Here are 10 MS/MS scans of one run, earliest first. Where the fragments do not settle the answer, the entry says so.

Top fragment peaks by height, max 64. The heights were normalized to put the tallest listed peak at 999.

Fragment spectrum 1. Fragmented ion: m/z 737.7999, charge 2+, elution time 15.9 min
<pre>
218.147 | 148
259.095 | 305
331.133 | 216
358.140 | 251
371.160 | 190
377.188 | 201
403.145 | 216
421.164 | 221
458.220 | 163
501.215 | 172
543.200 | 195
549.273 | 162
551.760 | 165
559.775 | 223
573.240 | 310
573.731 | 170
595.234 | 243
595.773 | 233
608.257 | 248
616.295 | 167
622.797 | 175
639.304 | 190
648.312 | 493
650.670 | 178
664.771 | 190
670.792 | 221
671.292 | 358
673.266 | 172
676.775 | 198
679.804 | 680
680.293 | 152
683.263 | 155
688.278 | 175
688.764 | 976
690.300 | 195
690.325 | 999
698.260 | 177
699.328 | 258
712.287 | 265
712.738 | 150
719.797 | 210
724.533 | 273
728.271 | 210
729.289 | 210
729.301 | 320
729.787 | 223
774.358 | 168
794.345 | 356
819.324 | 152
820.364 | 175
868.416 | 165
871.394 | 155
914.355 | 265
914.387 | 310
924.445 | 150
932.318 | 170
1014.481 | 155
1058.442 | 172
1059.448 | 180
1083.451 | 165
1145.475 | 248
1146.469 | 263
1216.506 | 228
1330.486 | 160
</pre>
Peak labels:
218.147,y2
648.312,y6
914.387,y8
501.215,y9^2
1058.442,y10
1145.475,y11
573.240,y11^2
1216.506,y12
673.266,y13^2
259.095,b2
458.220,y4-H2O
559.775,y12-H3PO4^2
664.771,y13-NH3^2
543.200,b6-H2O
729.301,b8-H3PO4
729.289,p-NH3^2
729.787,p-NH3^2 13C
1059.448,y10 13C
1146.469,y11 13C
ID: EEASGSS[+79.9663]VTAEEAK
Est. probability: 90%
Lower-ranked matches: EEASGS[+79.9663]SVTAEEAK [5%]
These differ only in where the modification sits.
Formula: C55H92N15O30P | Theoretical neutral mass: 1473.5872 Da | Precursor error: -1.3 ppm | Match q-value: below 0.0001 | Source protein: X-ray repair cross-complementing protein 5 (XRCC5, P13010) | Position in protein: 689-702

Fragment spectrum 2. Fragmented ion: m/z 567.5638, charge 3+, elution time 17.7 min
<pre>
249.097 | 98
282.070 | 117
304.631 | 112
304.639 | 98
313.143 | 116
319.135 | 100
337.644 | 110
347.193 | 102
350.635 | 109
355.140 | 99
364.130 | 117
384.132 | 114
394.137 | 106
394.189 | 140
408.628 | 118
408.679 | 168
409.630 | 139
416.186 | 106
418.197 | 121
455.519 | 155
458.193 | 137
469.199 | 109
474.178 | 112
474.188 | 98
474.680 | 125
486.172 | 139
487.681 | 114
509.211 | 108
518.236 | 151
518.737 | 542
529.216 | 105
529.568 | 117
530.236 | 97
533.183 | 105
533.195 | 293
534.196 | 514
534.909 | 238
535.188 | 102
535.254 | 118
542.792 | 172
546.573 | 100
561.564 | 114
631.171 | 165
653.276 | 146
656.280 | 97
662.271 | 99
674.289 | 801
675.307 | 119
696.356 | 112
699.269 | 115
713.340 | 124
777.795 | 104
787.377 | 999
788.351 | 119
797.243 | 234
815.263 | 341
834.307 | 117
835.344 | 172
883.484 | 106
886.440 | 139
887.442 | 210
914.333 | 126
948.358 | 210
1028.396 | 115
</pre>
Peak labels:
674.289,y5
337.644,y5^2
787.377,y6
394.189,y6^2
886.440,y7
631.171,b4
815.263,b6
914.333,b7
777.795,b12^2
656.280,y5-H2O
533.195,b4-H3PO4
797.243,b6-H2O
408.679,b7-H3PO4^2
534.909,p-H3PO4^3
561.564,p-H2O^3
ID: RC[+57.0215]S[+79.9663]M[+15.9949]PSVIC[+57.0215]EHTK
Est. probability: 90%
Formula: C64H110N21O25PS3 | Theoretical neutral mass: 1699.6881 Da | Precursor error: -10.9 ppm | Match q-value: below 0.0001 | Source protein: Ankyrin repeat domain-containing protein 12 (ANKRD12, Q6UB98) | Position in protein: 1309-1321

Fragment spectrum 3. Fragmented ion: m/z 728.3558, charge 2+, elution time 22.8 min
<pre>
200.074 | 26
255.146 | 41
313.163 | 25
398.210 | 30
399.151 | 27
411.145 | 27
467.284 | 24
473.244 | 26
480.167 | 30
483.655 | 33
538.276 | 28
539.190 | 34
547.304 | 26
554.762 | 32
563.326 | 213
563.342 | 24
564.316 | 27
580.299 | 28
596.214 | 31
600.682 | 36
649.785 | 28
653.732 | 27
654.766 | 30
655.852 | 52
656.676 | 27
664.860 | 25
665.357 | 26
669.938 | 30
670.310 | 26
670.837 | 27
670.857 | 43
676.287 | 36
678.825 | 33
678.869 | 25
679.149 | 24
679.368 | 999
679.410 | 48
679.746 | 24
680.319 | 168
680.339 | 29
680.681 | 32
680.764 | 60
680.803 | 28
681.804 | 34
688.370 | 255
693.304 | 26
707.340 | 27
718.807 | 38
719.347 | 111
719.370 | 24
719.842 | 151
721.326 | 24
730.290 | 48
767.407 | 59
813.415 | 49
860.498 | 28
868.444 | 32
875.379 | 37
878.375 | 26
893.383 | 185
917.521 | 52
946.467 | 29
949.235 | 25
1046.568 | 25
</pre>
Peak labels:
563.326,y5
860.498,y8
917.521,y9
411.145,b3
539.190,b4
596.214,b5
893.383,b8
255.146,y2-NH3
313.163,b3-H3PO4
875.379,b8-H2O
398.210,b8-H3PO4^2
679.368,p-H3PO4^2
719.347,p-H2O^2
719.842,p-NH3^2
ID: RS[+79.9663]SQGPTVPPPPR
Est. probability: 50%
Lower-ranked matches: RSS[+79.9663]QGPTVPPPPR [40%]
These differ only in where the modification sits.
Source protein: Transmembrane protein 163 (TMEM163, Q8TC26) | Position in protein: 10-22

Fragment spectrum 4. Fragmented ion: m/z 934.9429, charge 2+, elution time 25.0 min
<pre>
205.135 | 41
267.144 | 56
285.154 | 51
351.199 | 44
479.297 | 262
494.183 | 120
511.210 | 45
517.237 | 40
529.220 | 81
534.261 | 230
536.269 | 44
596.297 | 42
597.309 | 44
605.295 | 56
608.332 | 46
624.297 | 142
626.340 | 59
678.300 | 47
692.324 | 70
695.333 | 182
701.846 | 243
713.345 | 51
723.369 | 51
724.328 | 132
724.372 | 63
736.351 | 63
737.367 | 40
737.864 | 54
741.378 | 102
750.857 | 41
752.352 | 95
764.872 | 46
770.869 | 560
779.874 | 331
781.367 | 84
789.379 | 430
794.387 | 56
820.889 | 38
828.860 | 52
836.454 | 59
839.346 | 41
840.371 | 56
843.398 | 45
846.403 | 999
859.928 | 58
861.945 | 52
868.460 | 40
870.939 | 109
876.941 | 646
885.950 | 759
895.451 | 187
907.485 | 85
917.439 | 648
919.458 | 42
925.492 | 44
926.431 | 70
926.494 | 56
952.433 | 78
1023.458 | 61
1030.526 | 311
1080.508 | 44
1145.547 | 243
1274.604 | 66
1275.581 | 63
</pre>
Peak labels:
534.261,y6
605.295,y7
692.324,y8
789.379,y9
846.403,y10
917.439,y11
1030.526,y12
1145.547,y13
1274.604,y14
701.846,y15^2
828.860,y17^2
724.328,b6
839.346,b7
952.433,b8
1023.458,b9
1080.508,b10
517.237,y6-NH3
736.351,y16-H3PO4^2
779.874,y17-H3PO4^2
626.340,b6-H3PO4
741.378,b7-H3PO4
925.492,b9-H3PO4
885.950,p-H3PO4^2
926.431,p-NH3^2
ID: LVSS[+79.9663]KEDLAGPSAGSGSAR
Est. probability: 85%
Lower-ranked matches: LVS[+79.9663]SKEDLAGPSAGSGSAR [15%]
These differ only in where the modification sits.
Formula: C73H126N23O32P | Theoretical neutral mass: 1867.8677 Da | Precursor error: +1.9 ppm | Source protein: Ras-specific guanine nucleotide-releasing factor RalGPS1 (RALGPS1, Q5JS13) | Position in protein: 295-313

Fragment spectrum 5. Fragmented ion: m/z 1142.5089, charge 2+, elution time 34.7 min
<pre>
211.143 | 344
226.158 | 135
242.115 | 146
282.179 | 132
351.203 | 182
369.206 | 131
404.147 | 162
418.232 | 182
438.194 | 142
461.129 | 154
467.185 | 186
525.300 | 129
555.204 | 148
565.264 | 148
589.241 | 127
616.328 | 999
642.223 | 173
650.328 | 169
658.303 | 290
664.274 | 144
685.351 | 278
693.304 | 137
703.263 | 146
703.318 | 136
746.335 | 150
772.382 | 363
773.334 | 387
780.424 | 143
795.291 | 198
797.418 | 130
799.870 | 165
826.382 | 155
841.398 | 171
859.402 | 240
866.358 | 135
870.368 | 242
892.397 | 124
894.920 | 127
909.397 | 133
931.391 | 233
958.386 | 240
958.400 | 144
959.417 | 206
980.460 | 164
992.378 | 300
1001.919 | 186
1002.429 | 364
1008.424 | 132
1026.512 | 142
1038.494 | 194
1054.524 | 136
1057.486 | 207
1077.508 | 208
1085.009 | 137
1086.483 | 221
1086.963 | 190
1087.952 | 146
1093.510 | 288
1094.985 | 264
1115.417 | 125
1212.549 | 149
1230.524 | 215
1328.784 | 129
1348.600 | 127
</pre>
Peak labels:
418.232,y4
616.328,y6
870.368,y8
1230.524,y12
866.358,y17^2
958.400,y19^2
1001.919,y20^2
211.143,b2
282.179,b3
369.206,b4
826.382,b9
1054.524,b11
685.351,y7-H3PO4
772.382,y8-H3PO4
859.402,y9-H3PO4
351.203,b4-H2O
1026.512,a11
1093.510,p-H3PO4^2
1002.429,y20^2 13C
ID: LPASPSGSEDLSSVSSS[+79.9663]PTSSPK
Est. probability: 95%
Formula: C91H151N24O42P | Theoretical neutral mass: 2283.0155 Da | Precursor error: -5.4 ppm | Source protein: KAT8 regulatory NSL complex subunit 3 (KANSL3, Q9P2N6) | Position in protein: 520-542

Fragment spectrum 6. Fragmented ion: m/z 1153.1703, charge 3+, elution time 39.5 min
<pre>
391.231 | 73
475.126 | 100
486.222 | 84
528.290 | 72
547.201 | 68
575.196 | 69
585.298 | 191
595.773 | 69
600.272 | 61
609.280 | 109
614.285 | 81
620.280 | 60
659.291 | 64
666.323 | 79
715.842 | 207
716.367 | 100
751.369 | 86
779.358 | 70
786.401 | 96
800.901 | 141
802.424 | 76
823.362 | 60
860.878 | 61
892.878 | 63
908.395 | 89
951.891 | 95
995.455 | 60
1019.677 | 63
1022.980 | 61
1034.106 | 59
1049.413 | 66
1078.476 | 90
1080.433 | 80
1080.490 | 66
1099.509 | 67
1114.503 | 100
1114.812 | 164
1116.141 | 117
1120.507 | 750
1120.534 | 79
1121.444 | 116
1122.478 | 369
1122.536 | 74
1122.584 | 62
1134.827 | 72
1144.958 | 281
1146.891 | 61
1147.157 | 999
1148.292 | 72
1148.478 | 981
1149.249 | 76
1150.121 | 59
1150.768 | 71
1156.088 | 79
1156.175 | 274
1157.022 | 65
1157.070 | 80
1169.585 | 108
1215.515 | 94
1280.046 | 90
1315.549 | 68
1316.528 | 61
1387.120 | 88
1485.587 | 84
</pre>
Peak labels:
391.231,y3
528.290,y4
1169.585,y9
585.298,y9^2
1215.515,y19^2
475.126,b4
1080.433,b18^2
1144.958,b19^2
1315.549,b22^2
715.842,b13-H3PO4^2
1120.507,p-H3PO4^3
1147.157,p-H2O^3
779.358,int PPFYHH
ID: EDDDVIVNKPHVS[+79.9663]DEEEEEPPFYHHPFK
Est. probability: 90%
Formula: C151H214N37O55P | Theoretical neutral mass: 3456.4824 Da | Precursor error: +1.9 ppm | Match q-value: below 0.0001 | Source protein: Protein SON (SON, P18583) | Position in protein: 2117-2144

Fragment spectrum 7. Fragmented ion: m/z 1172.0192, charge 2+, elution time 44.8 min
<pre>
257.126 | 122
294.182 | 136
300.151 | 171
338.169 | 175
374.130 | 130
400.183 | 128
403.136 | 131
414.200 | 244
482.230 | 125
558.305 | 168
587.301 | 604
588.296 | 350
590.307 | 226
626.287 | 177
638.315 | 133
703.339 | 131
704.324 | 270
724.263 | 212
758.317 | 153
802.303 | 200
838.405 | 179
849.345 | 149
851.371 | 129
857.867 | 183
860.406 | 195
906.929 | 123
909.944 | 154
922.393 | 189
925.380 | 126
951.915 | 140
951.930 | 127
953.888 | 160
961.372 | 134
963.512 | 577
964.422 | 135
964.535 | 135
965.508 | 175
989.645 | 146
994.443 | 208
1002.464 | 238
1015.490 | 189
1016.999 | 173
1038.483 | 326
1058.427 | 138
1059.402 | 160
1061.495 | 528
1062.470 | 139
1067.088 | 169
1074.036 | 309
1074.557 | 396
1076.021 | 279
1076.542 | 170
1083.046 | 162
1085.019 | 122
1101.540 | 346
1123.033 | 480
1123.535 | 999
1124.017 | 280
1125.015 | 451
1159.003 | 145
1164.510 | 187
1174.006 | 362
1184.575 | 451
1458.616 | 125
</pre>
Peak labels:
587.301,y5
964.422,y8
1061.495,y9
1002.464,b10
1101.540,b11
963.512,y9-H3PO4
1184.575,b12-H3PO4
1123.033,p-H3PO4^2
588.296,int PSTSSK
1123.535,p-H3PO4^2 13C
ID: GLPSTSSKEDVT[+79.9663]PPLS[+79.9663]PDDLK
Est. probability: 90%
Formula: C94H157N23O42P2 | Theoretical neutral mass: 2342.0332 Da | Precursor error: -4.0 ppm | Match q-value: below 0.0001 | Source protein: Microtubule cross-linking factor 1 (MTCL1, Q9Y4B5) | Position in protein: 1406-1426

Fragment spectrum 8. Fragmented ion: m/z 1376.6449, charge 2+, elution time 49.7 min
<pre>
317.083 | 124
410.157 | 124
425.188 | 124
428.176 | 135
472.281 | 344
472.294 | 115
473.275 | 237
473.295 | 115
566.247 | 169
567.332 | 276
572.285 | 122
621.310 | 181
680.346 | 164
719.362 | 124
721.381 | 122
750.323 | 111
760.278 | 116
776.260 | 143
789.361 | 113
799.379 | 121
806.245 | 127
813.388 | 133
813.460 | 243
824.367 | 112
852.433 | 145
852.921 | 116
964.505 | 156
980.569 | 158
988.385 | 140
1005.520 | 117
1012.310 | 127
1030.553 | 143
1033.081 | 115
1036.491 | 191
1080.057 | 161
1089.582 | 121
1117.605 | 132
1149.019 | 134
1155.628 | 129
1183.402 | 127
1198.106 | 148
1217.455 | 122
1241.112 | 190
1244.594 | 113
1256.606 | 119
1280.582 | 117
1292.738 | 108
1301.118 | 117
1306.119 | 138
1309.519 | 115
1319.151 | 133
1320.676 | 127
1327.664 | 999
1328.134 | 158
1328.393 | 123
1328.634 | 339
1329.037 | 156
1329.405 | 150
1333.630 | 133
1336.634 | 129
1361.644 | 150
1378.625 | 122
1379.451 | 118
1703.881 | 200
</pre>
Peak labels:
472.294,y4
1036.491,y9
1080.057,y20^2
980.569,y19-H3PO4^2
1280.582,b25-H2O^2
1327.664,p-H3PO4^2
ID: SSSC[+57.0215]GDTELLGQATLPVGS[+79.9663]PSRPLSR
Est. probability: 30%
Lower-ranked matches: SSSC[+57.0215]GDTELLGQATLPVGSPS[+79.9663]RPLSR [20%]
These differ only in where the modification sits.

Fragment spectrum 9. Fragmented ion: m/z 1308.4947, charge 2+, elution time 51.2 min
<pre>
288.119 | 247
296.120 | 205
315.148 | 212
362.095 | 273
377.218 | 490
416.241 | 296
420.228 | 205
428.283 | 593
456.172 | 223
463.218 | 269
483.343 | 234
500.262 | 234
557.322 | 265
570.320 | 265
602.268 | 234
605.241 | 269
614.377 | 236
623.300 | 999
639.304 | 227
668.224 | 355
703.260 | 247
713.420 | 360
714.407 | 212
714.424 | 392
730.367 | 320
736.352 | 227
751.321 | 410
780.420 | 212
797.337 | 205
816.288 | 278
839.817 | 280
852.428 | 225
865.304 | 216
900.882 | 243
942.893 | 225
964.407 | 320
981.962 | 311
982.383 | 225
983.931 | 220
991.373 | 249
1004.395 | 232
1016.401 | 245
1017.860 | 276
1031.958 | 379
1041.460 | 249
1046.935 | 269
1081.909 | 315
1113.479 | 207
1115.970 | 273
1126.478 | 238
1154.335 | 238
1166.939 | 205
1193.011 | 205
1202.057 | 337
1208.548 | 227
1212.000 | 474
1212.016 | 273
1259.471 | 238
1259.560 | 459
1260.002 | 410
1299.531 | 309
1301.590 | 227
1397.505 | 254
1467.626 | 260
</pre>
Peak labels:
623.300,y6
982.383,y9
428.283,b4
557.322,b5
713.420,b7
1467.626,b13
964.407,y9-H2O
1299.531,p-H2O^2
ID: KSVIEGVDEDS[+79.9663]DIS[+79.9663]DDEPSVYSA
Est. probability: 85%
Formula: C102H160N24O52P2 | Theoretical neutral mass: 2615.0089 Da | Precursor error: -13.0 ppm | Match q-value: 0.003 | Source protein: Lysosomal cobalamin transport escort protein LMBD1 (LMBRD1, Q9NUN5) | Position in protein: 518-540

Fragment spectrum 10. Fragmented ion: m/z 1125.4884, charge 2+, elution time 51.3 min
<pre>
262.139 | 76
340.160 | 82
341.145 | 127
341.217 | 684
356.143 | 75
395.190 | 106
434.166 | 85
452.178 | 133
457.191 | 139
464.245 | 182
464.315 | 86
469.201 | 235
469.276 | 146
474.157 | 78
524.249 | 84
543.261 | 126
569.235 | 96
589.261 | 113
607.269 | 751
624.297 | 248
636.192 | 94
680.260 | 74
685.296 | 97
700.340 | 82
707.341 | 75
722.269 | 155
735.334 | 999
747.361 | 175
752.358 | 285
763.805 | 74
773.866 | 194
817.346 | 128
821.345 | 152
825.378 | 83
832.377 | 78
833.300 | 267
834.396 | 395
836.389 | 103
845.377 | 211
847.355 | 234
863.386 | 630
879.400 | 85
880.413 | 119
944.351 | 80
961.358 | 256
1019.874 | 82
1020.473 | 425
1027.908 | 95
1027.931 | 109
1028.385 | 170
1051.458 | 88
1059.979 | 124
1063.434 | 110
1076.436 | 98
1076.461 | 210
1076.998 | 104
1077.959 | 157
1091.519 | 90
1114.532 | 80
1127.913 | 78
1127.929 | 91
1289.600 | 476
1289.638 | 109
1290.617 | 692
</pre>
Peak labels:
341.217,y3
469.276,y4
747.361,y6
834.396,y7
1020.473,y8
1091.519,y9
1289.600,y11
879.400,y15^2
833.300,b7
961.358,b8
700.340,y12-H2O^2
395.190,b4-H3PO4
607.269,b6-H3PO4
735.334,b7-H3PO4
863.386,b8-H3PO4
341.145,int PDQ
469.201,int PDQQ
ID: [-17.0265]-QTLS[+79.9663]PDQQPTAWSYDQPPK
Est. probability: 95%
Formula: C97H141N24O36P | Theoretical neutral mass: 2248.9678 Da | Precursor error: -2.5 ppm | Source protein: Phosphatidylinositol 3,4,5-trisphosphate 5-phosphatase 1 (INPP5D, Q92835) | Position in protein: 931-949

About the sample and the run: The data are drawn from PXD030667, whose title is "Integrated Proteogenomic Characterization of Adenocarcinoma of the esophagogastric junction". Species sampled: Homo sapiens. Proteins were proteolysed with trypsin. These spectra were measured on autoflex.